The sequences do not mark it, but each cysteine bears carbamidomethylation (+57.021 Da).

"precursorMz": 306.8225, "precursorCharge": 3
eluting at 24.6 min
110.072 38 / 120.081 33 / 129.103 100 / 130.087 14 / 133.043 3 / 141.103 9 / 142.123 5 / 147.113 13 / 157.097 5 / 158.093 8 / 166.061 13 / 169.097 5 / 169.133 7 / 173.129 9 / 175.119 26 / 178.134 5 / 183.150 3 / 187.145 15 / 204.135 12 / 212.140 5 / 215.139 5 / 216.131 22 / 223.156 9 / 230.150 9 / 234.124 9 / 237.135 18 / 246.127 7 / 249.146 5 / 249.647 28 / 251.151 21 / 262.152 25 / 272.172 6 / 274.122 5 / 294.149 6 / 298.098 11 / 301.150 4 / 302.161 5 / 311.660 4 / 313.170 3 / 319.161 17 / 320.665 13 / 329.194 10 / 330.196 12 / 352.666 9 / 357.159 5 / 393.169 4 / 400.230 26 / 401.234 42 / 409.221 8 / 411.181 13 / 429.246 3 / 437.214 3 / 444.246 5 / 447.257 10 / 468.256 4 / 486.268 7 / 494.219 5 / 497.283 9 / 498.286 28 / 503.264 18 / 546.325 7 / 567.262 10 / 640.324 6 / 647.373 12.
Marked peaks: 129.103 (y1-H2O+), 110.072 (Imm-H), 503.264 (y4-CH4SO+), 187.145 (a2+), 130.087 (y1-NH3+), 147.113 (y1+), 320.665 (y5-CH4SO++), 567.262 (y4+), 352.666 (y5++), 230.150 (y2-CH4SO+), 640.324 (y5-CH4SO+), 294.149 (y2+), 215.139 (b2+), 494.219 (b4-H2O+), 301.150 (precursor-NH3+++), 133.043 (Imm-C(cam))
Best match: TLHCLM(+15.99)K (90%)
Mods: oxidation on M6 | Formula: C38H67N11O11S2 | Calculated mass: 917.4463 Da | Bond coverage: 4 of 6 | Taxon: Homo sapiens | Order not shown by the fragments: T1-L2, C4-L5

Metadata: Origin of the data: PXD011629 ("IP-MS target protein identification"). Conditions of this sample: material: SDS-PAGE gel band of immunoprecipitate; treatment: immunoprecipitation with monoclonal antibody; extract: antibody pull-down, in-gel digest. The proteins underwent trypsin digestion. MS2 fragmentation method: HCD.